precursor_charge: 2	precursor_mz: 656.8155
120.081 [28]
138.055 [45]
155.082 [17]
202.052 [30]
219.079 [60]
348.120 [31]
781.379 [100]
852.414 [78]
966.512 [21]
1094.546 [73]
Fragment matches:
120.081,F immonium
155.082,b2-CH4SO
219.079,b2
348.120,b3
781.379,y7
852.414,y8
1094.546,y10
Top hit: AM[Oxidation]ELAGSEFVSR
Probability: 90%
Runners-up: none
Modified residues: oxidation on M2; Precursor error: +2.7 ppm; Matched intensity: 80%; Bonds covered: 4 of 11; Neutral mass: 1311.616 Da; Residues whose order the peaks leave open: A1-M2, G6-R12

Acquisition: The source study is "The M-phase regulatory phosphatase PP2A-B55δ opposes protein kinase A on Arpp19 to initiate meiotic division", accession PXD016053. The analysed material came from Xenopus laevis. Peptides were produced with trypsin as the protease. Source instrument: Q Exactive Plus.